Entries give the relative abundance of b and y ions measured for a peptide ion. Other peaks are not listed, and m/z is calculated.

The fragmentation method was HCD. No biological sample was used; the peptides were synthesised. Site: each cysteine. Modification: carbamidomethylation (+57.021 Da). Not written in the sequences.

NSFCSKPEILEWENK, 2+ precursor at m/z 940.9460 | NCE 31
```
147.113 = 5 (y1)
202.082 = 16 (b2)
261.156 = 42 (y2)
349.151 = 26 (b3)
390.198 = 14 (y3)
509.181 = 13 (b4)
576.278 = 34 (y4)
596.213 = 4 (b5)
705.320 = 14 (y5)
724.308 = 10 (b6)
766.874 = 17 (y12^2+)
818.404 = 18 (y6)
840.409 = 18 (y13^2+)
883.925 = 16 (y14^2+)
931.488 = 7 (y7)
1063.488 = 11 (b9)
1157.584 = 100 (y9)
1176.572 = 9 (b10)
1285.679 = 10 (y10)
1305.614 = 20 (b11)
1372.711 = 12 (y11)
1491.694 = 5 (b12)
1532.741 = 5 (y12)
1620.736 = 10 (b13)
```

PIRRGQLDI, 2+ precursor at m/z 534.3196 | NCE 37
```
132.102 = 7 (y1)
211.144 = 3 (b2)
247.129 = 13 (y2)
262.177 = 3 (b4^2+)
290.688 = 13 (b5^2+)
354.717 = 6 (b6^2+)
367.245 = 4 (b3)
411.259 = 8 (b7^2+)
429.251 = 5 (y7^2+)
468.772 = 100 (b8^2+)
580.368 = 3 (b5)
701.394 = 2 (y6)
```

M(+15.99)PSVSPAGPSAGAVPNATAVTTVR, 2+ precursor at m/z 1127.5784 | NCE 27
```
245.095 = 13 (b2)
375.235 = 6 (y3)
431.196 = 5 (b4)
476.283 = 11 (y4)
518.228 = 28 (b5)
575.351 = 6 (y5)
686.318 = 11 (b7)
743.339 = 12 (b8)
784.923 = 10 (y17^2+)
868.968 = 98 (y19^2+)
912.484 = 27 (y20^2+)
962.018 = 13 (y21^2+)
998.461 = 10 (b11)
1005.534 = 16 (y22^2+)
1029.569 = 100 (y10)
1054.061 = 7 (y23^2+)
1126.520 = 6 (b13)
1128.637 = 13 (y11)
1225.588 = 27 (b14)
1256.696 = 31 (y13)
1327.733 = 9 (y14)
1511.818 = 36 (y16)
1568.839 = 37 (y17)
1639.876 = 7 (y18)
1736.929 = 55 (y19)
1823.961 = 32 (y20)
```

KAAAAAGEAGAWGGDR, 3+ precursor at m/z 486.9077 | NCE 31
```
175.119 = 19 (y1)
242.648 = 1 (b6^2+)
271.176 = 1 (b3)
295.638 = 7 (y5^2+)
331.156 = 2 (y6^2+)
335.680 = 5 (b8^2+)
342.214 = 4 (b4)
347.167 = 8 (y3)
371.198 = 5 (b9^2+)
399.709 = 2 (b10^2+)
404.189 = 100 (y4)
413.251 = 13 (b5)
484.288 = 13 (b6)
541.309 = 20 (b7)
590.268 = 87 (y5)
630.292 = 5 (y14^2+)
661.305 = 17 (y6)
670.352 = 52 (b8)
718.327 = 50 (y7)
741.389 = 8 (b9)
789.364 = 16 (y8)
798.410 = 29 (b10)
869.448 = 26 (b11)
```

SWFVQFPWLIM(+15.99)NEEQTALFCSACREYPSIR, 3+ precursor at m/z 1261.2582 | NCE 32
```
175.119 = 17 (y1)
274.119 = 100 (b2)
421.187 = 80 (b3)
472.288 = 8 (y4)
520.255 = 21 (b4)
635.351 = 11 (y5)
648.314 = 9 (b5)
773.350 = 4 (y12^2+)
795.382 = 11 (b6)
865.411 = 5 (y14^2+)
979.964 = 7 (y16^2+)
1044.485 = 7 (y17^2+)
1166.028 = 9 (y19^2+)
1239.546 = 13 (y20^2+)
1296.088 = 11 (y21^2+)
1494.196 = 39 (y24^2+)
1567.730 = 12 (y25^2+)
1631.760 = 8 (y26^2+)
```

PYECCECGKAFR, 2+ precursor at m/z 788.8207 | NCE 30
```
175.119 = 23 (y1)
261.123 = 65 (b2)
322.187 = 18 (y2)
390.166 = 48 (b3)
393.224 = 39 (y3)
514.226 = 4 (y8^2+)
521.319 = 8 (y4)
550.197 = 12 (b4)
578.341 = 22 (y5)
594.241 = 36 (y9^2+)
658.763 = 72 (y10^2+)
710.227 = 3 (b5)
738.372 = 38 (y6)
740.294 = 100 (y11^2+)
839.270 = 9 (b6)
867.414 = 32 (y7)
999.300 = 3 (b7)
1027.445 = 53 (y8)
1184.417 = 8 (b9)
1187.475 = 88 (y9)
1255.454 = 3 (b10)
1316.518 = 83 (y10)
1402.522 = 7 (b11)
1479.581 = 20 (y11)
```

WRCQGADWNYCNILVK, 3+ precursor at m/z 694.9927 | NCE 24
```
147.113 = 100 (y1)
246.181 = 38 (y2)
359.265 = 31 (y3)
437.685 = 33 (b7^2+)
455.247 = 31 (y7^2+)
472.349 = 16 (y4)
512.268 = 16 (y8^2+)
530.725 = 39 (b8^2+)
586.392 = 25 (y5)
587.746 = 43 (b9^2+)
605.308 = 15 (y9^2+)
631.277 = 13 (b4)
669.278 = 40 (b10^2+)
746.423 = 88 (y6)
759.336 = 44 (b6)
862.856 = 32 (b13^2+)
874.362 = 94 (b7)
909.486 = 98 (y7)
1023.529 = 81 (y8)
1060.442 = 16 (b8)
1174.485 = 13 (b9)
1324.635 = 14 (y10)
```

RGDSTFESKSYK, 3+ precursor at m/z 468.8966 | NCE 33
```
147.113 = 19 (y1)
214.130 = 1 (b2)
263.155 = 1 (y4^2+)
306.671 = 10 (y5^2+)
310.176 = 13 (y2)
329.157 = 29 (b3)
397.208 = 37 (y3)
416.189 = 37 (b4)
444.727 = 6 (y7^2+)
517.237 = 100 (b5)
525.303 = 11 (y4)
538.767 = 1 (y9^2+)
548.257 = 7 (b10^2+)
596.280 = 1 (y10^2+)
612.335 = 49 (y5)
629.789 = 2 (b11^2+)
664.305 = 39 (b6)
741.378 = 46 (y6)
793.348 = 19 (b7)
880.380 = 6 (b8)
888.446 = 16 (y7)
1008.474 = 2 (b9)
```

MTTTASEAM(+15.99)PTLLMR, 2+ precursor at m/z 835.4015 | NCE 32
```
175.119 = 14 (y1)
233.095 = 19 (b2)
306.159 = 11 (y2)
334.143 = 2 (b3)
419.243 = 15 (y3)
506.228 = 2 (b5)
532.328 = 6 (y4)
633.375 = 4 (y5)
668.834 = 1 (y12^2+)
722.303 = 2 (b7)
730.428 = 100 (y6)
793.340 = 2 (b8)
877.463 = 26 (y7)
940.375 = 1 (b9)
948.501 = 34 (y8)
1077.543 = 18 (y9)
1164.575 = 52 (y10)
1235.612 = 23 (y11)
1336.660 = 13 (y12)
1437.708 = 8 (y13)
```

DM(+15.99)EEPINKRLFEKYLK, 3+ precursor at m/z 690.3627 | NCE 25
```
147.113 = 17 (y1)
260.197 = 10 (y2)
263.070 = 36 (b2)
392.112 = 21 (b3)
423.260 = 5 (y3)
521.155 = 16 (b4)
551.355 = 3 (y4)
612.877 = 3 (y9^2+)
669.898 = 4 (y10^2+)
759.867 = 2 (b12^2+)
774.967 = 100 (y12^2+)
823.914 = 5 (b13^2+)
839.488 = 39 (y13^2+)
904.009 = 79 (y14^2+)
961.988 = 14 (b15^2+)
```